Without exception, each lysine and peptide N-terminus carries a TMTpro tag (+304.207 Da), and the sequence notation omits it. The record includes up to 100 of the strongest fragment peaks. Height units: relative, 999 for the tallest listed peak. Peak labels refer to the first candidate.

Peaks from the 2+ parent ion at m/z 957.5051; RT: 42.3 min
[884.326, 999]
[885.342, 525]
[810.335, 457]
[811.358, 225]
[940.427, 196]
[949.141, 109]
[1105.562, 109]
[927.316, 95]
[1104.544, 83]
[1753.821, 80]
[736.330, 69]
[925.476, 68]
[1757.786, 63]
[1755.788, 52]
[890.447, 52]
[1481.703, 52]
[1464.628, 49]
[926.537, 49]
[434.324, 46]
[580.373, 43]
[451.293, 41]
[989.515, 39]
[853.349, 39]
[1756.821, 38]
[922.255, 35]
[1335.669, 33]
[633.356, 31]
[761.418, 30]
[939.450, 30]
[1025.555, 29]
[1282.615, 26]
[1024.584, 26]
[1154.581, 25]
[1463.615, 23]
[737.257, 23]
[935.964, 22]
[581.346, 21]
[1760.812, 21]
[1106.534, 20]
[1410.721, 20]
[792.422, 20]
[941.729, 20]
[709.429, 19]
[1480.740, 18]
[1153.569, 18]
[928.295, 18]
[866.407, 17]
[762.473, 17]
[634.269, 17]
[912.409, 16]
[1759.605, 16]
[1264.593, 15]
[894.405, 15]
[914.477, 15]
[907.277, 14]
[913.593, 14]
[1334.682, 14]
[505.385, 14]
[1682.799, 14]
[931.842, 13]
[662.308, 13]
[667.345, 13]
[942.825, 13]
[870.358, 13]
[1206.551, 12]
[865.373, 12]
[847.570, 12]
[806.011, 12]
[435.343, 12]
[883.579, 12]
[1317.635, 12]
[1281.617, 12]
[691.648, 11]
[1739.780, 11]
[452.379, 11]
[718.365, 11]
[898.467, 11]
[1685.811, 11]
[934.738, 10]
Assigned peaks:
580.373  y2
633.356  b3
709.429  y3
761.418  b4
792.422  y4-H2O
890.447  b5
925.476  y5
989.515  b6
1024.584  y6
1104.544  b7
1105.562  b7+i
1153.569  y7
1154.581  y7+i
1264.593  y8-NH3
1281.617  y8
1317.635  b9-NH3
1334.682  b9
1480.740  y10
Likeliest peptide: EAQQEVDTEEK, 90%
Modifications: only the fixed ones | Calculated monoisotopic mass: 1912.9875 Da | Error: +4.3 ppm | Share of listed intensity explained: 14% | Cleavages seen: 8 of 10 | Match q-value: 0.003 | Order not shown by the fragments: A2-Q3, E10-K11

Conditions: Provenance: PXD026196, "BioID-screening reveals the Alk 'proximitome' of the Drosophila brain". Source species: Drosophila melanogaster. Sample conditions: material: larval brain; extract: streptavidin pull-down of biotinylated proteins. Cleavage enzyme: trypsin. Run on Orbitrap Fusion Lumos, fragmented with CID.